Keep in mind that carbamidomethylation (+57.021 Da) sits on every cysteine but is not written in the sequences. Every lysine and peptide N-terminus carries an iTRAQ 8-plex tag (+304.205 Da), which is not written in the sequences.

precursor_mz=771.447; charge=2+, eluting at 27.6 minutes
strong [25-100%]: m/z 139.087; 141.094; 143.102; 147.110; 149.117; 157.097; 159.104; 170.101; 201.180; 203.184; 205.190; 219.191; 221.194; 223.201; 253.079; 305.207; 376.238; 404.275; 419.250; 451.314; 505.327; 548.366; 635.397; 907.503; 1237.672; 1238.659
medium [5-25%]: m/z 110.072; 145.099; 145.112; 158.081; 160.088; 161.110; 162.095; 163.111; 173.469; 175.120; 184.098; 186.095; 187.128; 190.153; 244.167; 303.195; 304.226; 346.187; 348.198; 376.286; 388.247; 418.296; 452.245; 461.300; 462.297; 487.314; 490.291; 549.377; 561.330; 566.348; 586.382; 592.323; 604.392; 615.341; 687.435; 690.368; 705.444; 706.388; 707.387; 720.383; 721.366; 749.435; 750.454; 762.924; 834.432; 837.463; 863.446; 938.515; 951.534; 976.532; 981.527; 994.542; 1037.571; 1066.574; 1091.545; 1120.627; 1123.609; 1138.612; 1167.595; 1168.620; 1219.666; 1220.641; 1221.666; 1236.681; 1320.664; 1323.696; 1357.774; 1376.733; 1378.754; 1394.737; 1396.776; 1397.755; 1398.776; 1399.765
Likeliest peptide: VTVTSDSPK
Probability: 0.99
Lower-ranked matches: none close
PTMs: only the fixed ones | Theoretical neutral mass: 1540.8922 Da | Explained intensity: 23% | Backbone bonds with an ion: 7 of 8 | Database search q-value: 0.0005 | Observed mass: 1540.879 Da | Order not fixed by the main ion series: S5-D6
Ion assignments: a1 (376.286) | b1 (404.275) | y1 (451.314) | b2-H2O (487.314) | b2 (505.327) | y2 (548.366) | b3-H2O (586.382) | b3 (604.392) | y3 (635.397) | b4-H2O (687.435) | b4 (705.444) | precursor-NH3^2+ (762.924) | y5 (837.463) | b6 (907.503) | y6 (938.515) | b7-H2O (976.532) | b7 (994.542) | y7 (1037.571) | y8-H2O (1120.627) | y8 (1138.612)

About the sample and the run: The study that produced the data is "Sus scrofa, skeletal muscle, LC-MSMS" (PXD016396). Organism: Sus scrofa domesticus. Sample details: run type: fraction series; strain: Duroc x Landrace x Large White crossbred; material: longissimus dorsi skeletal muscle; multiplexed diets: control (1.31% lysine), lysine deficiency (0.83% lysine), lysine rescue, pooled reference; fraction: 10. The peptides come from proteins digested with trypsin. Mass spectrometer Orbitrap Fusion, fragmentation HCD.